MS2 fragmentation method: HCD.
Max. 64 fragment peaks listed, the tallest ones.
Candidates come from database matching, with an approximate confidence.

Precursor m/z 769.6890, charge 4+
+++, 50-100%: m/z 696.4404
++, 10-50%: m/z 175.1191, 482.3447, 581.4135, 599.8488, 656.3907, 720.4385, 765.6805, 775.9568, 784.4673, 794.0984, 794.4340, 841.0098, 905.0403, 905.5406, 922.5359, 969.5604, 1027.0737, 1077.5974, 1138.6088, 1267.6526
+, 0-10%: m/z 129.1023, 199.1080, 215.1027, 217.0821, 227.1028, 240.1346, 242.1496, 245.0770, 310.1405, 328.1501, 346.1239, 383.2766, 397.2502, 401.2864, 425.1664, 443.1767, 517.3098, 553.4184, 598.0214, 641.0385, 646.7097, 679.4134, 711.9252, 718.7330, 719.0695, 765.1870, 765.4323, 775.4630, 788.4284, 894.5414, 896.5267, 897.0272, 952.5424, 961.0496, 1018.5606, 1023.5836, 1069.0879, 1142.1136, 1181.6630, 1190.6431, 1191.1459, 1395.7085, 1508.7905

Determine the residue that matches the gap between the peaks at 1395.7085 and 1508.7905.
The gap equals 113.0820 and corresponds to leucine or isoleucine (L/I), which has a residue mass of 113.0841.

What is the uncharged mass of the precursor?
3074.727 Da [(m/z − 1.00728) × 4].

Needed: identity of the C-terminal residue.
Arginine, i.e. R.

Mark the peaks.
{"y1": 175.1191, "y3": 401.2864, "y10²⁺": 599.8488, "y11²⁺": 656.3907, "y12²⁺": 720.4385, "y13²⁺": 784.4673, "y14²⁺": 841.0098, "y15²⁺": 905.0403, "y16²⁺": 969.5604, "y16³⁺": 646.7097, "y17²⁺": 1027.0737, "y18²⁺": 1077.5974, "y18³⁺": 718.7330, "y19²⁺": 1142.1136, "y20²⁺": 1190.6431, "y20³⁺": 794.0984, "b3": 383.2766, "b4": 482.3447, "b5": 581.4135, "b6": 696.4404, "b7²⁺": 397.2502, "b8": 922.5359, "b9": 1023.5836, "b10": 1138.6088, "b11": 1267.6526, "b12": 1395.7085, "b13": 1508.7905, "y7-H2O": 896.5267, "y10-NH3": 1181.6630, "y12-NH3²⁺": 711.9252, "y13-H2O²⁺": 775.4630, "y13-NH3²⁺": 775.9568, "y16-NH3²⁺": 961.0496, "y17-NH3²⁺": 1018.5606, "y18-NH3²⁺": 1069.0879, "b6-NH3": 679.4134, "a5": 553.4184, "a8": 894.5414, "precursor-H2O⁴⁺": 765.1870, "precursor-NH3⁴⁺": 765.4323, "internal PE-CO": 199.1080, "internal VD": 215.1027, "internal TD": 217.0821, "internal PE": 227.1028, "internal QL": 242.1496, "internal DE": 245.0770, "internal PET-H2O": 310.1405, "internal PET": 328.1501, "internal ETD": 346.1239, "internal DPET": 443.1767, "y18³⁺ iso1": 719.0695, "precursor-NH3⁴⁺ iso1": 765.6805, "y20³⁺ iso1": 794.4340, "y15²⁺ iso1": 905.5406, "y20²⁺ iso1": 1191.1459}

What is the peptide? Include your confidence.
{"RLLVVDPETDEQLQKLGVQVREELLR": "99%"}

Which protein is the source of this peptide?
Na(+)/H(+) exchange regulatory cofactor NHE-RF1 (NHERF1, O14745), residues 87 to 112.

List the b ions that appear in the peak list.
b3, b4, b5, b6, b7, b8, b9, b10, b11, b12 and b13.